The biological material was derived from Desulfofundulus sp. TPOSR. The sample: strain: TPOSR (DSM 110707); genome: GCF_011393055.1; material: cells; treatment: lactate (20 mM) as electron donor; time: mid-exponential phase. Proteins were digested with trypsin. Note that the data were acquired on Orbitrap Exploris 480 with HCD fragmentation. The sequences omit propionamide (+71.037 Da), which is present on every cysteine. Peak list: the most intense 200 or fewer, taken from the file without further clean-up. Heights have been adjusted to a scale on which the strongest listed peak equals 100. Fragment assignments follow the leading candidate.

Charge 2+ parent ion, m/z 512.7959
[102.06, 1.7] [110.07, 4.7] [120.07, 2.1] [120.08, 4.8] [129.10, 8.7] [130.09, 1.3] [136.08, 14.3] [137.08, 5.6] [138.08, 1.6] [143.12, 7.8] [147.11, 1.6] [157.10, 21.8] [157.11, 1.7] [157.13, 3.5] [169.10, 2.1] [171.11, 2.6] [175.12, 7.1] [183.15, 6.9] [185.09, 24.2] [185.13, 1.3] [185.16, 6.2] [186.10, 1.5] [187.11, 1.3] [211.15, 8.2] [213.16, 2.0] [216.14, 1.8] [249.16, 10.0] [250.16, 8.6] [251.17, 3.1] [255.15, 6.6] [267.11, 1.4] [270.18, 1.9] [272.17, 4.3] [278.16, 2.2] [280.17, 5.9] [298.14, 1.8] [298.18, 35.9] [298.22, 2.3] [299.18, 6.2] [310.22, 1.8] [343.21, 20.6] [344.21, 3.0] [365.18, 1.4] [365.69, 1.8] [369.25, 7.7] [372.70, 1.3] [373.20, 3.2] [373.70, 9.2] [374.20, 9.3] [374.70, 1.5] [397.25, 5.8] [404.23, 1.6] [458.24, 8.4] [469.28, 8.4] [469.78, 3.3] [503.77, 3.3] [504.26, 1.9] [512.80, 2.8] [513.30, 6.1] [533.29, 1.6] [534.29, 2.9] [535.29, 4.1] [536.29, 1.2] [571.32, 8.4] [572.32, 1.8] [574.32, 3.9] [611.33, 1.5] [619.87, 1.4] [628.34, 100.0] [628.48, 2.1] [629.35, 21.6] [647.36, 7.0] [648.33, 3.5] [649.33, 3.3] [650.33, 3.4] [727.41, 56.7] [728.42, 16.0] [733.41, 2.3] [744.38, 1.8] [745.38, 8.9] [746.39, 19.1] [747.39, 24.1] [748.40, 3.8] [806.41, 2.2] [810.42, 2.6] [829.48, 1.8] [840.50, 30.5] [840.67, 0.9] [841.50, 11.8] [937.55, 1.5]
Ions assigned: y6 = 628.34 | y7 = 727.41 | b3 = 298.18 | y8 = 840.50 | b2 = 185.09 | a2 = 157.10 | y6 iso1 = 629.35 | y3 = 343.21 | y7 iso1 = 728.42 | y8 iso1 = 841.50 | y5 = 571.32 | y4 = 458.24 | y9(2+) = 469.28 | int(PL) = 211.15 | int(GL-CO) = 143.12 | a4 = 369.25 | y1 = 175.12 | int(PL-CO) = 183.15 | y2-NH3 = 255.15 | int(LV-CO) = 185.16 | b3 iso1 = 299.18 | b3-H2O = 280.17 | b4 = 397.25 | y2 = 272.17 | y9(2+) iso1 = 469.78 | y3 iso1 = 344.21 | int(GL) = 171.11 | int(AP) = 169.10 | int(LV) = 213.16 | a3 = 270.18 | int(PLV) = 310.22 | y5 iso1 = 572.32 | b2 iso1 = 186.10 | y9 = 937.55
Sequences that fit: {"SPLVGLDAPR": "99%"}
PTMs: none; Chemical formula: C45H77N13O14; Monoisotopic mass: 1023.5713 Da; Error: +5.8 ppm; Backbone bonds with an ion: 9 of 9; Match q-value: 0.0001; Source protein: ATP-dependent helicase/nuclease subunit A (addA, A0A1M6H9V7); Residues: 681-690; Measured neutral mass: 1023.577 Da; Residues the ladder does not order: none